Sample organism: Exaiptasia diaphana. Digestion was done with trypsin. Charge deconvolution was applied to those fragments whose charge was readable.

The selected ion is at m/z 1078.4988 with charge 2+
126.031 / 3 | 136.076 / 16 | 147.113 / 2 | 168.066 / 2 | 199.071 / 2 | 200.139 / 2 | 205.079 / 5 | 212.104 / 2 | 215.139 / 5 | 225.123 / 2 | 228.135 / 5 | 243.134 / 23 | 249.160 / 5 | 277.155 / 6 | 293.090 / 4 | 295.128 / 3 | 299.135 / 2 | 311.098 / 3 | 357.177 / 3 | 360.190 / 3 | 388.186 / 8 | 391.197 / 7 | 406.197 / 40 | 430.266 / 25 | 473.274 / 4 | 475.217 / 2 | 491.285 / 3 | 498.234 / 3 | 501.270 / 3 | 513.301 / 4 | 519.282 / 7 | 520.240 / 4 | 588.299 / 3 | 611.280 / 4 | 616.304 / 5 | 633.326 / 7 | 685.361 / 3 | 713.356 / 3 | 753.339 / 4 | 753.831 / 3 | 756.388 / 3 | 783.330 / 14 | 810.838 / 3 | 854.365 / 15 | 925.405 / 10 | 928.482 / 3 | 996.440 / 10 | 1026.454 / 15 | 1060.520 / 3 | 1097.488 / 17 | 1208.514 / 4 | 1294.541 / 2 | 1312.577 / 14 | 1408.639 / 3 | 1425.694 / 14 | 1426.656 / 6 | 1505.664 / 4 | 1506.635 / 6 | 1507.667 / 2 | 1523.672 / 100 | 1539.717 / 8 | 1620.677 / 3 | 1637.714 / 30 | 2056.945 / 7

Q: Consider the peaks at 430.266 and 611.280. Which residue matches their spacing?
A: A residue mass of 181.014, that of threonine (T) with phosphorylation, matches the observed gap of 181.014.

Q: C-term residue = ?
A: Lysine (K).

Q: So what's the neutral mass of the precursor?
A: Using (m/z − 1.00728) × 2, the mass is 2154.983 Da.

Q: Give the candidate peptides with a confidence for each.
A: ELYINPNSQATAAGDT(ph)PSVK (98%)

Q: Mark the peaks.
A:
136.076  Imm-Y
147.113  y1
200.139  internal IN-CO
212.104  internal NP
215.139  a2
225.123  b2-H2O
228.135  internal IN
243.134  b2
249.160  internal LY-CO
277.155  internal LY
299.135  internal PNS
388.186  b3-H2O
391.197  internal YIN
406.197  b3
430.266  y4
491.285  a4
498.234  internal PNSQA
501.270  b4-H2O
513.301  y5-H3PO4
519.282  b4
611.280  y5
616.304  b5-NH3
633.326  b5
713.356  b6-NH3
753.339  y15-H2O++
753.831  y15-NH3++
756.388  y8-H3PO4
783.330  y7
854.365  y8
925.405  y9
1026.454  y10
1097.488  y11
1208.514  y12-NH3
1312.577  y13
1425.694  y15-H3PO4
1505.664  y15-H2O
1506.635  y15-NH3
1523.672  y15
1620.677  y16-NH3
1637.714  y16

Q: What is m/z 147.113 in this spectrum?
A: The m/z 147.113 peak is y1, meaning the last residue (K), charge 1+.